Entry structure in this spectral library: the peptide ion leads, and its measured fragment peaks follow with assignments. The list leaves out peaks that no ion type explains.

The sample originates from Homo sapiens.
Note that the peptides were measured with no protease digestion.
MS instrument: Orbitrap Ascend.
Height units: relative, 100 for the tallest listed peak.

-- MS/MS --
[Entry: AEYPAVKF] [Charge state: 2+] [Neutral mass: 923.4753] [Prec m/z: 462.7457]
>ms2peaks
120.081 7 (immonium F),
136.076 60 (immonium Y),
141.102 7 (int PA-CO),
166.086 4 (y1),
169.097 13 (int PA),
173.092 47 (a2),
201.087 33 (b2),
228.171 13 (int VK),
233.128 2 (int YP-CO),
261.124 3 (int YP),
268.166 20 (int PAV),
277.155 3 (y2-NH3),
294.181 30 (y2),
332.161 7 (int YPA),
364.151 4 (b3),
393.250 10 (y3),
396.261 10 (int PAVK),
431.229 13 (int YPAV),
443.192 2 (b4-H2O),
561.340 100 (y5),
631.306 2 (b6),
724.403 56 (y6)
Probability correct: 99%

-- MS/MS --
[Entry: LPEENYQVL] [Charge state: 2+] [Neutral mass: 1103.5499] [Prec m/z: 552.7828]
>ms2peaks
132.102 26 (y1),
136.076 97 (immonium Y),
231.170 29 (y2),
356.147 16 (int PEE),
469.229 9 (b4),
470.190 13 (int PEEN),
566.247 10 (b5-NH3),
583.272 70 (b5),
633.255 13 (int PEENY),
718.341 19 (a6),
729.311 13 (b6-NH3),
746.334 72 (b6),
846.405 13 (a7),
857.369 44 (b7-NH3),
874.395 100 (b7),
956.437 19 (b8-NH3),
973.463 18 (b8)
Probability correct: 99%

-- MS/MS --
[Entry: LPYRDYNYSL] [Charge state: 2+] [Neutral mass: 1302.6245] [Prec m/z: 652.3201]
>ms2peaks
132.102 11 (y1),
136.076 49 (immonium Y),
183.150 4 (a2),
201.124 6 (y2-H2O),
219.134 36 (y2),
251.103 11 (int YS),
417.223 5 (int PYR),
461.726 17 (b7^2),
578.260 5 (b9-NH3^2),
586.773 10 (b9^2),
808.404 7 (b6),
809.360 19 (int PYRDYN),
922.443 100 (b7),
1057.510 57 (a8),
1085.508 55 (b8),
1093.497 16 (y8),
1154.525 22 (b9-H2O),
1172.544 24 (b9),
1190.549 37 (y9)
Probability correct: 99%

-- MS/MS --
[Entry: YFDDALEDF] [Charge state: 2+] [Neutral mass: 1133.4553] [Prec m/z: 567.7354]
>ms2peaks
120.081 100 (immonium F),
136.076 63 (immonium Y),
166.086 58 (y1),
227.066 11 (int ED-H2O),
243.134 5 (int LE),
245.077 7 (int ED),
263.103 14 (y2-H2O),
281.113 38 (y2),
283.145 43 (a2),
300.156 7 (int DAL),
302.099 10 (int DDA),
311.140 9 (b2),
358.161 4 (int LED),
378.130 10 (int FDD),
415.184 9 (int DDAL),
426.168 15 (b3),
449.167 5 (int FDDA),
541.194 8 (b4),
584.238 7 (a5),
612.231 15 (b5),
725.314 7 (b6)
Probability correct: 99%